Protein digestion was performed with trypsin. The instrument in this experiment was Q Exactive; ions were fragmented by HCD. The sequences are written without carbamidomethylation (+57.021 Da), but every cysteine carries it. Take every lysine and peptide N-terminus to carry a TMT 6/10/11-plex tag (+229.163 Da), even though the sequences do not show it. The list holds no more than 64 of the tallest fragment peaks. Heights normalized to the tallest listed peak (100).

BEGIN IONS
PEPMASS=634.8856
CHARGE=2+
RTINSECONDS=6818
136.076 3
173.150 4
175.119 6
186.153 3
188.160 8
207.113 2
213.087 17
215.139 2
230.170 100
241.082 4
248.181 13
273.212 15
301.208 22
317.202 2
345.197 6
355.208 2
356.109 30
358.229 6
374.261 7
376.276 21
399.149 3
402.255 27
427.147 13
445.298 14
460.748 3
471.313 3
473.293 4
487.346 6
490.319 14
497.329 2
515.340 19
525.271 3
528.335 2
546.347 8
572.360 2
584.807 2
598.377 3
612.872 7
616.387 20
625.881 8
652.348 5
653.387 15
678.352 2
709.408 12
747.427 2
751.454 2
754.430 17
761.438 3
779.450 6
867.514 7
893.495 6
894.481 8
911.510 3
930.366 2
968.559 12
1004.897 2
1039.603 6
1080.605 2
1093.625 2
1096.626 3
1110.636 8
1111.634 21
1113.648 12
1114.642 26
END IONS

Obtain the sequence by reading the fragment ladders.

Precursor at m/z 634.8856 and 2+, hence neutral mass 1267.757 Da.

From a start of water plus a proton (19.018), the y ions read from the C-terminal end:
y1 376.276: +357.258 = K(+229.16)
y2 490.319: +114.043 = N
y3 653.387: +163.068 = Y
y4 754.430: +101.043 = T
y5 867.514: +113.084 = L/I
y6 968.559: +101.045 = T
Last y ion to MH+: 300.20 = A with the terminal +229.16

b ladder, starting at 1.007 for a proton, read from the N-terminus:
b1 301.208: +300.201 = A with the terminal +229.16
b2 402.255: +101.047 = T
b3 515.340: +113.085 = L/I
b4 616.387: +101.047 = T
b5 779.450: +163.063 = Y
b6 893.495: +114.045 = N
Spacing between the final b ion and MH+ minus water: 357.26 = K(+229.16)

Peptide: ATLTYNK | calculated mass: 1267.754 Da. Telling L from I takes more than these masses.

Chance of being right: 99%
Identified fragments: y1 (376.276); y2 (490.319); y3 (653.387); y4 (754.430); y5 (867.514); y6 (968.559); b1 (301.208); b2 (402.255); b3 (515.340); b4 (616.387); b5 (779.450); b6 (893.495); y2-NH3 (473.293); b3-H2O (497.329); b4-H2O (598.377); b5-H2O (761.438); a1 (273.212); a2 (374.261); a3 (487.346); a5 (751.454); parent-H2O++ (625.881); Imm-Y (136.076); whole tag (230.170)